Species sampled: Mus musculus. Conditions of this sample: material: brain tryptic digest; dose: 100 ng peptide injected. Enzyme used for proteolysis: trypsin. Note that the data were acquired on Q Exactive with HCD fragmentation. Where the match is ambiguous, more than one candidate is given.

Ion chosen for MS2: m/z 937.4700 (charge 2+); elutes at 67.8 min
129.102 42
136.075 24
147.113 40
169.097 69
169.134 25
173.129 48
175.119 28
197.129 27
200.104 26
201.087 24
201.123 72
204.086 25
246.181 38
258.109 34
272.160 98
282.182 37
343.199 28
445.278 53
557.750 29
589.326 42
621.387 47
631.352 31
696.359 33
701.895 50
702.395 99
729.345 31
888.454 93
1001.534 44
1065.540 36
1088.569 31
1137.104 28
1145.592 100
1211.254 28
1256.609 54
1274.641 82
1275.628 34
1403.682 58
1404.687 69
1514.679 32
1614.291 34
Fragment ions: 129.10: y1-H2O, 147.11: y1, 173.13: a2, 200.10: internal AQ, 201.09: internal EA, 201.12: b2, 246.18: y2, 258.11: internal QE, 272.16: b3, 343.20: b4, 445.28: y4, 631.35: y5, 702.40: y6, 729.35: b7, 888.45: y8, 1001.53: y9, 1088.57: y10, 1145.59: y11, 1274.64: y12, 1403.68: y13, 1404.69: y13 iso1
Top hit: SLAAQEEGSLGEAWAQVK
Est. probability: 0.99
Modifications: none | Molecular formula: C81H128N22O29 | Theoretical neutral mass: 1872.9218 Da | Precursor error: +2.0 ppm | Share of listed intensity explained: 63% | Bonds covered: 14 of 17 | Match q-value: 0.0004 | Protein: Growth arrest-specific protein 7 (Gas7, Q60780) | Protein positions: 207-224 | Neutral mass: 1872.925 Da